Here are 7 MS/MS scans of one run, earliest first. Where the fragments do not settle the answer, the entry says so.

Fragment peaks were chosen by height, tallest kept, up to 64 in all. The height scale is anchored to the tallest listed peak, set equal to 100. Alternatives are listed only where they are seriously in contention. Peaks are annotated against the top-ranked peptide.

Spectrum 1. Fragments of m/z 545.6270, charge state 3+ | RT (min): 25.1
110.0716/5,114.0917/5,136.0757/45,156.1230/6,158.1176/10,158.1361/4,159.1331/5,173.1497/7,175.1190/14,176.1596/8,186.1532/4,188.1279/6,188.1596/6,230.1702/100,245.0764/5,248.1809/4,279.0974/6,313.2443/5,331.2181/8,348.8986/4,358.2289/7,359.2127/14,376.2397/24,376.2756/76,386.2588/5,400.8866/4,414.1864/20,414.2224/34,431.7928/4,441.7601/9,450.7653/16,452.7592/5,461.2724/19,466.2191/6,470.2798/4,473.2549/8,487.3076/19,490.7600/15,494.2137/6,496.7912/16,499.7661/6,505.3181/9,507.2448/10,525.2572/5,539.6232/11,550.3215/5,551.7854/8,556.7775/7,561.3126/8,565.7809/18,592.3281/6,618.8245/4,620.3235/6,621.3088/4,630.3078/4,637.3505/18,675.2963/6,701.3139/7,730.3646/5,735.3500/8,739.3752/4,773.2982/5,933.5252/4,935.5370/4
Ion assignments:
  376.2756 y1 +K(+229.16)
  505.3181 y2 +E
  431.7928 y3 2+ +K(+229.16)
  359.2127 b1 +(+229.16)-E
  473.2549 b2 +N
  620.3235 b3 +F
  773.2982 b4 +D(+37.95)
  565.7809 b5 2+ +K(+229.16)
  630.3078 b6 2+ +E
  487.3076 y2-H2O
  499.7661 y4-NH3 2+
  556.7775 b5-H2O 2+
  331.2181 a1
  592.3281 a3
  539.6232 p-H2O 3+
  230.1702 intact tag
Best match: (+229.16)-ENFDK(+229.16)EK(+229.16), carrying a calcium ion in place of two protons (+37.947 Da) at an undetermined site
Probability correct: 0.90
Alternatives: none in contention

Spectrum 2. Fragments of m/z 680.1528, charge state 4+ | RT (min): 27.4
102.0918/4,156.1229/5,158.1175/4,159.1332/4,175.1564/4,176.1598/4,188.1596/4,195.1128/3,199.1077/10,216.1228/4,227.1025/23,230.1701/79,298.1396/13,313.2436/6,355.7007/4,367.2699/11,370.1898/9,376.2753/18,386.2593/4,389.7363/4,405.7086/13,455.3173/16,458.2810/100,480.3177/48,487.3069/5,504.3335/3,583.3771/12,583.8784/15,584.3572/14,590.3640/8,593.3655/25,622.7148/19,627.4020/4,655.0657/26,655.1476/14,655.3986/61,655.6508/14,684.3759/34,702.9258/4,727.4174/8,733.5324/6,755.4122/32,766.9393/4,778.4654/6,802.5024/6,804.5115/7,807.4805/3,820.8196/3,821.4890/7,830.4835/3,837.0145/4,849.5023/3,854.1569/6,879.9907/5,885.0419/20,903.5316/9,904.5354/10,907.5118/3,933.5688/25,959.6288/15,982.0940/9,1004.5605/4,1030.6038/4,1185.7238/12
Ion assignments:
  376.2753 y1 +K(+229.16)
  733.5324 y2 +K(+229.16)
  367.2699 y2 2+
  959.6288 y4 +PE
  480.3177 y4 2+
  1185.7238 y6 +PE
  593.3655 y6 2+
  885.0419 y9 2+ +PK(+229.16)E
  590.3640 y9 3+
  933.5688 y10 2+ +P
  622.7148 y10 3+
  982.0940 y11 2+ +P
  655.0657 y11 3+
  458.2810 b1 +(+229.16)-K(+100.02)
  684.3759 b3 +PE
  755.4122 b4 +A
  766.9393 b9 2+
  879.9907 b11 2+ +PE
  584.3572 y6-H2O 2+
  727.4174 a4
  195.1128 internal PP
  199.1077 internal PE-CO
  227.1025 internal PE
  298.1396 internal PEA
  455.3173 internal PK(+229.16)
  487.3069 internal K(+229.16)E
  778.4654 internal PPPK(+229.16)E
  907.5118 internal PPK(+229.16)EPE
  230.1701 intact tag
  655.3986 y11 3+ isotope
Best match: (+229.16)-K(+100.02)PEAPPPK(+229.16)EPEPEK(+229.16)K(+229.16)
Probability correct: 0.90
Alternatives: none in contention
Error: -0.1 ppm
Intensity explained: 76%

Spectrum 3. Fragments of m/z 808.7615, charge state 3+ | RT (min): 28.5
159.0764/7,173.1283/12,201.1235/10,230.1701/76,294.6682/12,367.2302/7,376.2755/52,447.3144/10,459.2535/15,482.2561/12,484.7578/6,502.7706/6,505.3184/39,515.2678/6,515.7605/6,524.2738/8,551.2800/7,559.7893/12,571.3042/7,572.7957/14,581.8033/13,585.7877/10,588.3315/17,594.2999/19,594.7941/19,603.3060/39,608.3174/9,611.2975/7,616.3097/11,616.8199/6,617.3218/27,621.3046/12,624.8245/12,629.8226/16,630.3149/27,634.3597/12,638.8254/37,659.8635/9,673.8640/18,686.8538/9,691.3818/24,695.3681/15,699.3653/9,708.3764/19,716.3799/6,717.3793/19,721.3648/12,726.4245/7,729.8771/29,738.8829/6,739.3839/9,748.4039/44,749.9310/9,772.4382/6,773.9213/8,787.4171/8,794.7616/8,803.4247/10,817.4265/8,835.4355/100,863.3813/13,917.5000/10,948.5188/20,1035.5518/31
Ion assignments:
  376.2755 y1 +K(+229.16)
  505.3184 y2 +E
  634.3597 y3 +E
  691.3818 y4 +G
  748.4039 y5 +G
  835.4355 y6 +S
  948.5188 y7 +I
  1035.5518 y8 +S
  588.3315 b3 +(+229.16)-SRD
  294.6682 b3 2+
  803.4247 b5 +QS
  524.2738 b7 2+ +R(+0.98)S
  559.7893 b8 2+ +A
  603.3060 b9 2+ +S
  638.8254 b10 2+ +A
  695.3681 b11 2+ +L
  738.8829 b12 2+ +S
  817.4265 y6-H2O
  571.3042 b3-NH3
  699.3653 b4-NH3
  515.2678 b7-H2O 2+
  515.7605 b7-NH3 2+
  551.2800 b8-NH3 2+
  594.2999 b9-H2O 2+
  594.7941 b9-NH3 2+
  629.8226 b10-H2O 2+
  630.3149 b10-NH3 2+
  686.8538 b11-NH3 2+
  729.8771 b12-H2O 2+
  159.0764 internal SA
  173.1283 internal LS-CO
  201.1235 internal LS
  230.1701 intact tag
  739.3839 b12 2+ isotope
Best match: (+229.16)-SRDQSR(+0.98)SASALSISGGEEK(+229.16)
Probability correct: 0.90
Alternatives: none in contention
Error: -1.3 ppm
Intensity explained: 70%

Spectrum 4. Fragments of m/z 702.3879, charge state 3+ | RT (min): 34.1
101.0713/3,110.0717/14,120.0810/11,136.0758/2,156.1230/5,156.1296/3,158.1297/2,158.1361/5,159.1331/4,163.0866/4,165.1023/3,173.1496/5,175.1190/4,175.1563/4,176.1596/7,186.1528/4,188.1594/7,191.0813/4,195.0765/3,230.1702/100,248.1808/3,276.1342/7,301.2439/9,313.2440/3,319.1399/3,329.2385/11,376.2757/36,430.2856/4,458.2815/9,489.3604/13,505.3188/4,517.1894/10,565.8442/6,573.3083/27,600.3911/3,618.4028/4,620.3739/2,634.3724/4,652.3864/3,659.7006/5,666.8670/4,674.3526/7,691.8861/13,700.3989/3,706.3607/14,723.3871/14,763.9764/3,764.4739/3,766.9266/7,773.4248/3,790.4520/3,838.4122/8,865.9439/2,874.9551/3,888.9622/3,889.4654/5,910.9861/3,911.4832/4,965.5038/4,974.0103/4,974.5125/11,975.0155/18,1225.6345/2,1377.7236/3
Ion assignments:
  376.2757 y1 +K(+229.16)
  505.3188 y2 +E
  723.3871 y3 +W(+31.99)
  838.4122 y4 +D
  666.8670 y6 2+ +K(+229.16)H
  766.9266 y8 2+ +TV
  888.9622 y10 2+ +ED
  329.2385 b1 +(+229.16)-V
  458.2815 b2 +E
  573.3083 b3 +D
  674.3526 b4 +T
  773.4248 b5 +V
  565.8442 b6 2+ +K(+229.16)
  634.3724 b7 2+ +H
  691.8861 b8 2+ +D
  706.3607 y3-NH3
  301.2439 a1
  430.2856 a2
  110.0717 Imm-H
  230.1702 intact tag
  889.4654 y10 2+ isotope
Best match: (+229.16)-VEDTVK(+229.16)HDW(+31.99)EK(+229.16)
Probability correct: 0.90
Alternatives: none in contention
Error: +0.5 ppm
Intensity explained: 60%

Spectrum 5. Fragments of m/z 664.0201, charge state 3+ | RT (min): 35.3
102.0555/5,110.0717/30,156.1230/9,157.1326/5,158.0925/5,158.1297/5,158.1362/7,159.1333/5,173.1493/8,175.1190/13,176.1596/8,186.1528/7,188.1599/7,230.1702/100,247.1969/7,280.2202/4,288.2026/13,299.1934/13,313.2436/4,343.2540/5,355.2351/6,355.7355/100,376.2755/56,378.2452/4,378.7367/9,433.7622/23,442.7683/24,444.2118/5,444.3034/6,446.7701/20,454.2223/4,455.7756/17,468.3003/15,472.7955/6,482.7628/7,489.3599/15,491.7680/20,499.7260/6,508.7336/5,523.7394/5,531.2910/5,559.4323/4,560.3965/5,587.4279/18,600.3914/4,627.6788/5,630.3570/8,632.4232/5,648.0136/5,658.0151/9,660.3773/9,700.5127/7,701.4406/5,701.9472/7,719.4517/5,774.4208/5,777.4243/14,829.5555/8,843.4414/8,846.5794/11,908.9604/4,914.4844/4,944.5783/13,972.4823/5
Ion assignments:
  376.2755 y1 +K(+229.16)
  489.3599 y2 +L
  523.7394 y6 2+
  587.4279 b1 +(+229.16)-K(+229.16)
  700.5127 b2 +L
  829.5555 b3 +E
  944.5783 b4 +D
  472.7955 b4 2+
  559.4323 a1
  658.0151 p-H2O 3+
  102.0555 Imm-E
  230.1702 intact tag
Best match: (+229.16)-K(+229.16)LEDEC(+57.02)TELK(+229.16) + a calcium ion in place of two protons (+37.947 Da) (site open)
Probability correct: 0.90
Alternatives: none in contention

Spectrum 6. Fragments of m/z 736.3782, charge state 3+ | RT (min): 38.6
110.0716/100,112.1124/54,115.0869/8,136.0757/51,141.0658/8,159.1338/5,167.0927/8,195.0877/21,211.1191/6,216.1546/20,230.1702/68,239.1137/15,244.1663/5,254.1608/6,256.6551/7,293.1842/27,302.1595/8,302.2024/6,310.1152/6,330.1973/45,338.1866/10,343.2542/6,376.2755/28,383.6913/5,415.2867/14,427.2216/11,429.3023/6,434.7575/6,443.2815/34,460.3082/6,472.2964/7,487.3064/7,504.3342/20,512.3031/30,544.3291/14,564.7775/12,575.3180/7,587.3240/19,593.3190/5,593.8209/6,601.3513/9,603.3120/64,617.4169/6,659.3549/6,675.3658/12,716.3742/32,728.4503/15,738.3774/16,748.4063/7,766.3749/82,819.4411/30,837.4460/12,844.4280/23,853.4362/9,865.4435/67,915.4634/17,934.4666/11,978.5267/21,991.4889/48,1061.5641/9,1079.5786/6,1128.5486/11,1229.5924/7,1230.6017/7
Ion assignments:
  748.4063 y4
  819.4411 y5 +A
  934.4666 y6 +D
  991.4889 y7 +G
  1128.5486 y8 +H
  564.7775 y8 2+
  1229.5924 y9 +T
  978.5267 b6
  1079.5786 b7 +T
  1061.5641 b7-H2O
  429.3023 a2
  310.1152 internal HGD
  544.3291 internal DAK(+229.16)
  601.3513 internal K(+229.16)DQ
  659.3549 internal DAK(+229.16)D
  110.0716 Imm-H
  136.0757 Imm-Y
  230.1702 intact tag
  1230.6017 y9 isotope
Best match: (+229.16)-NIC(+57.02)YVVTHGDAK(+229.16)DQE
Probability correct: 0.40
Alternatives: none of these, probability 0.60

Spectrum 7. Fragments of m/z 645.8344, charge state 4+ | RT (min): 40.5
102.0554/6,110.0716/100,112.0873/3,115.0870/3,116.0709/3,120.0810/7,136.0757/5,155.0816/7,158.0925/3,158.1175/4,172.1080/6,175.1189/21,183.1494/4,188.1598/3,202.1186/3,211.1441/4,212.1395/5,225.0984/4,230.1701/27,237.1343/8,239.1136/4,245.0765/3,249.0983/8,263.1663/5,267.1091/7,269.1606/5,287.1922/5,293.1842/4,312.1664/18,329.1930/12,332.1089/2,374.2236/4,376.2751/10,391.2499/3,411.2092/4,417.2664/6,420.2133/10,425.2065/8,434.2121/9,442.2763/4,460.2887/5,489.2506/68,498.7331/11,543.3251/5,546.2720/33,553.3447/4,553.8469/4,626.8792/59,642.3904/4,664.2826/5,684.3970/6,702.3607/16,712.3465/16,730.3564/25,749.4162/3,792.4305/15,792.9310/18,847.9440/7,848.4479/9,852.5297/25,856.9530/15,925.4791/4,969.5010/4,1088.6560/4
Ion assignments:
  175.1189 y1 +R
  329.1930 y3 +PG
  442.2763 y4 +L
  543.3251 y5 +T
  642.3904 y6 +V
  852.5297 y8 +PL
  553.3447 y10 2+ +PR
  626.8792 y11 2+ +F
  684.3970 y12 2+ +D
  792.4305 y14 2+ +SE
  856.9530 y15 2+ +E
  925.4791 y16 2+ +H
  287.1922 b1 +(+229.16)-G
  374.2236 b2 +S
  489.2506 b3 +D
  546.2720 b4 +G
  730.3564 b6 +PS
  434.2121 b7 2+ +H
  498.7331 b8 2+ +E
  664.2826 b11 2+ +SED
  158.0925 y1-NH3
  312.1664 y3-NH3
  1088.6560 y10-NH3
  847.9440 y15-H2O 2+
  712.3465 b6-H2O
  425.2065 b7-H2O 2+
  702.3607 a6
  155.0816 internal GP
  183.1494 internal PL-CO
  211.1441 internal PL
  225.0984 internal SH
  239.1136 internal HE-CO
  245.0765 internal ED
  249.0983 internal HE-H2O
  267.1091 internal HE
  332.1089 internal SED
  102.0554 Imm-E
  110.0716 Imm-H
  112.0873 Imm-R-NH3
  120.0810 Imm-F
  230.1701 intact tag
  553.8469 y10 2+ isotope
  792.9310 y14 2+ isotope
  848.4479 y15-H2O 2+ isotope
Best match: (+229.16)-GSDGPSHESEDFPRPLVTLPGR selected as M+1
Probability correct: 0.99
Alternatives: none in contention
Intensity explained: 86%

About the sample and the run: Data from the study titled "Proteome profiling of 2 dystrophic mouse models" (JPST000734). The sample material stems from Mus musculus. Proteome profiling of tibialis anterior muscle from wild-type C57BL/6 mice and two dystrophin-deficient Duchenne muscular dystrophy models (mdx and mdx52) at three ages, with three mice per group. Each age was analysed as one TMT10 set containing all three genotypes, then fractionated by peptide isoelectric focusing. Digested with trypsin. Precursors were fragmented using HCD; instrument: Q Exactive.